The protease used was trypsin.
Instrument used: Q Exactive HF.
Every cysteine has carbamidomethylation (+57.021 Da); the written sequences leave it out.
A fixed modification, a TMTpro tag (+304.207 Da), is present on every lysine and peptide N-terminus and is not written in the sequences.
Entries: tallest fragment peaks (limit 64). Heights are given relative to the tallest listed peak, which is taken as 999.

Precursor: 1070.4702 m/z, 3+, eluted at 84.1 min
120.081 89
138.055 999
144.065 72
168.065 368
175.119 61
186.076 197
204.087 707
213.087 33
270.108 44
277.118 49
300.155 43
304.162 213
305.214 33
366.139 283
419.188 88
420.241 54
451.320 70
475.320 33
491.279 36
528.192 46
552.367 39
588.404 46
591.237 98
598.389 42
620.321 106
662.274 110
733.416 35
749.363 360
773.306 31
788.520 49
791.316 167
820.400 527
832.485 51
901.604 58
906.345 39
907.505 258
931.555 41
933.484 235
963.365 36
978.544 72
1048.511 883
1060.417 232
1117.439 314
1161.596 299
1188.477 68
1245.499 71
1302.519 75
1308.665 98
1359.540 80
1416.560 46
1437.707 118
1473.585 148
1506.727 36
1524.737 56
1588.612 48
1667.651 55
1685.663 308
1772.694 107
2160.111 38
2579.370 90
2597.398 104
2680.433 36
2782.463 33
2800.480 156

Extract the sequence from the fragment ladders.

The precursor at m/z 1070.4702 with charge 3+ has a neutral mass of 3208.389 Da.

Start at 19.018 (water plus a proton) and follow the y series from the C-terminus:
y1 175.119: +156.101 = R
y2 304.162: +129.043 = E
y3 419.188: +115.026 = D
y5 591.237: +172.049 = a gap that could be D + G
y6 662.274: +71.037 = A
y7 791.316: +129.042 = E
y8 906.345: +115.029 = D
y9 963.365: +57.020 = G
y10 1060.417: +97.052 = P
y11 1117.439: +57.022 = G
y12 1188.477: +71.038 = A
y13 1245.499: +57.022 = G
y14 1302.519: +57.020 = G
y15 1359.540: +57.021 = G
y16 1416.560: +57.020 = G
y17 1473.585: +57.025 = G
y18 1588.612: +115.027 = D
y19 1685.663: +97.051 = P
y20 1772.694: +87.031 = S
Subtract the last y ion from the whole peptide (MH+): 1436.70 = an unresolved gap

The b series goes from the N-terminus, and its starting value is a proton (1.007):
b1 420.241: +419.234 = D with the terminal +304.21
b2 491.279: +71.038 = A
b3 620.321: +129.042 = E
b4 749.363: +129.042 = E
b5 820.400: +71.037 = A
b6 933.484: +113.084 = L/I
b7 1048.511: +115.027 = D
b8 1161.596: +113.085 = L/I
b9 1308.665: +147.069 = F
b10 1437.707: +129.042 = E
b11 1524.737: +87.030 = S

The steps fix DAEEALDLFESPDGGGGGAGPGDEA[172.049]DER, where a mass stands for residues that they leave open. Leu and Ile weigh the same, so both are written L.

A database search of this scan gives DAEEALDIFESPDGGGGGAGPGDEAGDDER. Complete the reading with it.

GD weighs 172.048, for the gap of 172.049.
Peptide mass: 3208.388 Da (calculated).

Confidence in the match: 99%
Peak annotations:
mz,ion
120.081,imm F
175.119,y1
213.087,int(PD)
270.108,int(PDG)
277.118,int(FE)
300.155,int(ALD)
304.162,y2
305.214,whole tag
419.188,y3
420.241,b1
491.279,b2
591.237,y5
620.321,b3
662.274,y6
749.363,b4
773.306,y7-H2O
791.316,y7
820.400,b5
906.345,y8
933.484,b6
963.365,y9
1048.511,b7
1060.417,y10
1117.439,y11
1161.596,b8
1188.477,y12
1245.499,y13
1302.519,y14
1308.665,b9
1359.540,y15
1416.560,y16
1437.707,b10
1473.585,y17
1506.727,b11-H2O
1524.737,b11
1588.612,y18
1667.651,y19-H2O
1685.663,y19
1772.694,y20